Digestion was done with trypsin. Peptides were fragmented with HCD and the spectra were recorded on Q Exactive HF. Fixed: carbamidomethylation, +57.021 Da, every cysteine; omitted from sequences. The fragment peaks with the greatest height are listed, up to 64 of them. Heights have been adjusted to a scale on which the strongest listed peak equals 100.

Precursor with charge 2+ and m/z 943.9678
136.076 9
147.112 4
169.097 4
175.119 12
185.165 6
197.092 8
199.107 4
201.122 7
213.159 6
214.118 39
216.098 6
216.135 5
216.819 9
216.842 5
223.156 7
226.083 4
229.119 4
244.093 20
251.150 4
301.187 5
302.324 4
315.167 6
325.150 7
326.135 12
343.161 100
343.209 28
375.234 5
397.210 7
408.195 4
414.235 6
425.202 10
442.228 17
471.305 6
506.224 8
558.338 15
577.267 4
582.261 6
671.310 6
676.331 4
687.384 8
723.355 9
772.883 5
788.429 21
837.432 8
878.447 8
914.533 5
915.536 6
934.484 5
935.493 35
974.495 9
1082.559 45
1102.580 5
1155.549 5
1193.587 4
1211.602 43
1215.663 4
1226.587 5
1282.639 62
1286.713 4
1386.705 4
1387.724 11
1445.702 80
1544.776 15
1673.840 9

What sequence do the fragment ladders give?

At charge 2+, a precursor m/z of 943.9678 gives a neutral mass of 1885.921 Da.

y series | from C-terminus | start H2O + H+ (19.018):
y1 175.119: +156.101 = R
y3 343.209: +168.090 = a gap that may be A + P (this step gives no order)
y4 471.305: +128.096 = K
y5 558.338: +87.033 = S
y6 687.384: +129.046 = E
y7 788.429: +101.045 = T
y8 935.493: +147.064 = F
y9 1082.559: +147.066 = F
y10 1211.602: +129.043 = E
y11 1282.639: +71.037 = A
y12 1445.702: +163.063 = Y
y13 1544.776: +99.074 = V
From the final y ion to the whole peptide (MH+): 342.15 = a gap, not read here

In the b series, reading runs from the N-terminus and begins at a proton (1.007):
b2 214.118: +213.111 = a gap that may be G + R, or N + V (this step gives no order)
b3 343.161: +129.043 = E
b4 442.228: +99.067 = V
b6 676.331: +234.103 = a gap that may be A + Y, or F + S, or H + P (this step gives no order)

What the steps support is <213.111>EVYAEFFTESK<168.090>R; they leave the rest open.

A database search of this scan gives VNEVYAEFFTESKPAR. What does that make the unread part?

213.111 Da is VN, whose residues add up to 213.111.
168.090 Da is PA, whose residues add up to 168.090.
Its calculated mass is 1885.921 Da, and the precursor gives 1885.921.

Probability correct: 0.99
Fragment ions:
175.12  y1
343.21  y3
471.31  y4
558.34  y5
687.38  y6
788.43  y7
935.49  y8
1082.56  y9
1211.60  y10
1282.64  y11
1445.70  y12
723.36  y12²⁺
1544.78  y13
772.88  y13²⁺
214.12  b2
343.16  b3
442.23  b4
676.33  b6
1193.59  y10-H2O
197.09  b2-NH3
325.15  b3-H2O
326.14  b3-NH3
425.20  b4-NH3
315.17  a3
414.24  a4
169.10  PA internal
201.12  EV-CO internal
216.10  NE-CO internal
216.14  SK internal
226.08  NE-H2O internal
229.12  EV internal
244.09  NE internal
506.22  NEVY internal
136.08  immonium Y